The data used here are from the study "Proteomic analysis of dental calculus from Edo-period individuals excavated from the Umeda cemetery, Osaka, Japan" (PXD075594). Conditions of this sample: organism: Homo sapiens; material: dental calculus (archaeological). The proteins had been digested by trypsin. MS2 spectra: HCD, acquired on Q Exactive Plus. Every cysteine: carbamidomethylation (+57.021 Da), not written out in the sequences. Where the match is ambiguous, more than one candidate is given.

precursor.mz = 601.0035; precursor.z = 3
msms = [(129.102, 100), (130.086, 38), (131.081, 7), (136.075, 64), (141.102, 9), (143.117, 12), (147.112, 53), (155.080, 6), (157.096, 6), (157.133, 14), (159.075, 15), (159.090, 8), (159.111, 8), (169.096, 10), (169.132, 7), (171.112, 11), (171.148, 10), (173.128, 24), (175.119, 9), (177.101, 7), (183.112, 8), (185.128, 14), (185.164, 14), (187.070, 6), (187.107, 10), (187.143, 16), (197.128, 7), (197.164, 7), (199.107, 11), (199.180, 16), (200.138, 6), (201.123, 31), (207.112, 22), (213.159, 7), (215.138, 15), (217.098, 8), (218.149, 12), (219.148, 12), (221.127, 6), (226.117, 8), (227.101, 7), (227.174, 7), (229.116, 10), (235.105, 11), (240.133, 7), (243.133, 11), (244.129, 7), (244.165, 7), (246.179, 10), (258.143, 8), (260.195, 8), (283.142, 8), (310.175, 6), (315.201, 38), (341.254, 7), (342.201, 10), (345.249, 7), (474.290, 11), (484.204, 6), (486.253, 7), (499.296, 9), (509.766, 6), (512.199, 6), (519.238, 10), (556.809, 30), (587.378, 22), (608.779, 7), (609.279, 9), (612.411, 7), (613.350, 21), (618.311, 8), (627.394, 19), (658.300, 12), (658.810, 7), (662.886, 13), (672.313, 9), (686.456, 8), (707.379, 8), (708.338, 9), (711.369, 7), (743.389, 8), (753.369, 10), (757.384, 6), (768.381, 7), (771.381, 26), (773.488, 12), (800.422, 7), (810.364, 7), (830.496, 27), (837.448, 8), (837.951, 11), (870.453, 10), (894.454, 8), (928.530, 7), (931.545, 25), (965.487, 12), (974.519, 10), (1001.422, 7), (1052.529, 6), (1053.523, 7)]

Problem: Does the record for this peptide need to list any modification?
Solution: No modifications to list.

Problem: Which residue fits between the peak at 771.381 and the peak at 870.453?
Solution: gap=99.072; residue=valine (V); residue mass=99.068

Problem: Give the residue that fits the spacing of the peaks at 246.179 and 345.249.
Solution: The gap amounts to 99.070; the matching residue is valine (V) at residue mass 99.068.

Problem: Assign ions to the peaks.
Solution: y1 +K (147.112); y2 +V (246.179); y3 +V (345.249); y3²⁺ (173.128); y4 +E (474.290); y5 +I (587.378); y6 +V (686.456); y7 +S (773.488); y8 +G (830.496); y9 +T (931.545); b6 (672.313); b7 +V (771.381); b8 +V (870.453); b9²⁺ +T (486.253); y1-H2O (129.102); y1-NH3 (130.086); y14-NH3²⁺ (707.379); b7-H2O (753.369); a7 (743.389); int GSV-H2O (226.117); int VTG-H2O (240.133); int GSV (244.129); int VTG (258.143); int VIE (342.201)

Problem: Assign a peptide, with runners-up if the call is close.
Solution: IKEEDGVVTGSVIEVVK
Chance of being right: 0.99

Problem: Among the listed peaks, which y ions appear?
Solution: y1, y2, y3, y4, y5, y6, y7, y8 and y9.